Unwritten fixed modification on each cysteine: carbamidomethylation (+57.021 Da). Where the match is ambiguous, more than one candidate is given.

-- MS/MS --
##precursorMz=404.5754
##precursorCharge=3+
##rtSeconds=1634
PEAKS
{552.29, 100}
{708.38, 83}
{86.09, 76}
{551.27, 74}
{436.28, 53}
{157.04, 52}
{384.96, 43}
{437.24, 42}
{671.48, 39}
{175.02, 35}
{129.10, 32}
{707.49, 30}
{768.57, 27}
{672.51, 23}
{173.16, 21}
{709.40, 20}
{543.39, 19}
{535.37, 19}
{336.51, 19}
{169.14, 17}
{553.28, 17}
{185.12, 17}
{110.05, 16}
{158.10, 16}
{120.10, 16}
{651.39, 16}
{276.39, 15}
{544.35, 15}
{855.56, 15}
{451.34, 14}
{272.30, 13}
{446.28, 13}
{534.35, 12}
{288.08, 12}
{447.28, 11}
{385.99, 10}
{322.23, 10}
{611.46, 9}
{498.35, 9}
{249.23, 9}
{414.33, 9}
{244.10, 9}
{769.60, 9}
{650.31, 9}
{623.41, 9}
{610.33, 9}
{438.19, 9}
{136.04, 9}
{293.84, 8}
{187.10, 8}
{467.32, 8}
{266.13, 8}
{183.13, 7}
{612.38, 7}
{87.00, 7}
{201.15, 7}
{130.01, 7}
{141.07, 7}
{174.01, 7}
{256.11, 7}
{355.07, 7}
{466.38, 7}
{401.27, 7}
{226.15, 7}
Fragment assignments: 175.02 = y1 +R | 671.48 = y6 | 336.51 = y6++ | 768.57 = y7 +P | 384.96 = y7++ | 855.56 = y8 +S | 201.15 = b2 +LS | 157.04 = y1-H2O | 183.13 = b2-H2O | 446.28 = b10-H2O++ | 173.16 = a2 | 86.09 = immonium L/I | 769.60 = y7 isotope
Candidates:
1. LSGVSPPSALKR [very high]
Mods: none; Chemical formula: C53H94N16O16; Theoretical neutral mass: 1210.7034 Da; Precursor mass error: +0.8 ppm; Explained intensity: 28%; Backbone bonds with an ion: 5 of 11; Protein: Uncharacterized protein (TGME49_257300, S8GBP5); Location: 92-103; Stretches of unproven order: L1-S2, G3-V4, P7-K11

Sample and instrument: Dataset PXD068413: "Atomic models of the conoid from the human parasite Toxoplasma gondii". The sample derives from Toxoplasma gondii. Digested with trypsin. Mass spectrometer used: Orbitrap Eclipse. MS2 resolution: low (0.5 m/z tolerance).